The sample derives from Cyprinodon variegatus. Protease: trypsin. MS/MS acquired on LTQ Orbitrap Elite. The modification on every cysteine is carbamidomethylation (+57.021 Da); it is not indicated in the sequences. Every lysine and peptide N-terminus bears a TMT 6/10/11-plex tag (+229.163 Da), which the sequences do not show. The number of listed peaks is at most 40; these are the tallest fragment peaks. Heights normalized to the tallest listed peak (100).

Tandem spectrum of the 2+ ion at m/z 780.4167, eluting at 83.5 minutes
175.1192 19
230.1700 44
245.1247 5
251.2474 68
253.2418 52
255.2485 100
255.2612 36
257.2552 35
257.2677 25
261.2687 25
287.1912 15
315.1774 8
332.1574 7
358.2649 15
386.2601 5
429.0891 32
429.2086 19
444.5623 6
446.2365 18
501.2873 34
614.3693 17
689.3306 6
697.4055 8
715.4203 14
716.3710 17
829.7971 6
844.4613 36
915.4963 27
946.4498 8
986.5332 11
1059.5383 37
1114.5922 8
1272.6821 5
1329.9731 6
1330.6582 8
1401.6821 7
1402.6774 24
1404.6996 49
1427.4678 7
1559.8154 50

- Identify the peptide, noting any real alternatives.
  GVDLTEAAQPSSR, high

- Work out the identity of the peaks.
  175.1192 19 y1
230.1700 44 intact tag
245.1247 5 y2-NH3
251.2474 68 ?
253.2418 52 ?
255.2485 100 ?
255.2612 36 ?
257.2552 35 ?
257.2677 25 ?
261.2687 25 ?
287.1912 15 b1
315.1774 8 ?
332.1574 7 y3-NH3
358.2649 15 a2
386.2601 5 b2
429.0891 32 ?
429.2086 19 y4-NH3
444.5623 6 ?
446.2365 18 y4
501.2873 34 b3
614.3693 17 b4
689.3306 6 ?
697.4055 8 b5-H2O
715.4203 14 b5
716.3710 17 y7
829.7971 6 ?
844.4613 36 b6
915.4963 27 b7
946.4498 8 y9
986.5332 11 b8
1059.5383 37 y10
1114.5922 8 b9
1272.6821 5 ?
1329.9731 6 ?
1330.6582 8 ?
1401.6821 7 ?
1402.6774 24 ?
1404.6996 49 ?
1427.4678 7 ?
1559.8154 50 prec

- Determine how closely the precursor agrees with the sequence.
  m/z calculated: 780.4150. Resulting error: +2.2 ppm.